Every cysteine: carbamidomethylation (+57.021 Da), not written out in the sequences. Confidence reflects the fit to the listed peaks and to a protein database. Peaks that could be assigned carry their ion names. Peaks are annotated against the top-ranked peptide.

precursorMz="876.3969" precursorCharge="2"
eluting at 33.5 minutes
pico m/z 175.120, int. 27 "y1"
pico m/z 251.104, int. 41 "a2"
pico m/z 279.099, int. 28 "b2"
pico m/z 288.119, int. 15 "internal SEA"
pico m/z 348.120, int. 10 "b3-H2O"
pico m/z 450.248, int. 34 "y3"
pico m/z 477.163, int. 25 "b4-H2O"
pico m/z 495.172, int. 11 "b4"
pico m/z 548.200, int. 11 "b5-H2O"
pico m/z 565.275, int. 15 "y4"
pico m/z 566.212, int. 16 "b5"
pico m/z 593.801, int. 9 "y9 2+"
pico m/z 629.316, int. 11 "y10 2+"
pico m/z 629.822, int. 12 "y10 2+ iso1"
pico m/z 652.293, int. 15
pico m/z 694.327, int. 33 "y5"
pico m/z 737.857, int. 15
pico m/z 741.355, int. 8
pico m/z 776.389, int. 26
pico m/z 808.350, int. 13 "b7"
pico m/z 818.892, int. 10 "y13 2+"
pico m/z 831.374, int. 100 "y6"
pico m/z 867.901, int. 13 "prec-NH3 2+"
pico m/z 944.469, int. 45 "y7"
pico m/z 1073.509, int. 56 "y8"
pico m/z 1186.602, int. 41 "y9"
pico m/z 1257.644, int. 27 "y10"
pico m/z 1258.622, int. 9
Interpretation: DYSEALEIHEDFQR (confidence 99%)
PTMs: none | Elemental formula: C76H110N20O28 | Monoisotopic mass: 1750.7798 Da | Error: -0.3 ppm | Explained intensity: 89% | Backbone bonds with an ion: 11 of 13 | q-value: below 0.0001 | Precursor neutral mass: 1750.779 Da | Residues the ladder does not order: S3-E4, F12-Q13

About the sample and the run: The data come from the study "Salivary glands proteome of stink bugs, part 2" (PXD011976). The analysed material came from Nezara viridula. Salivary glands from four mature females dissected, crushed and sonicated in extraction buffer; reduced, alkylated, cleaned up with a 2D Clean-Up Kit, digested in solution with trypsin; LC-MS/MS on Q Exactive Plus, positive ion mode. Sample details: material: salivary glands; sex and stage: mature female; extract: soluble protein extract, trypsin digest. Digestion: trypsin. The peptides were measured on Q Exactive Plus.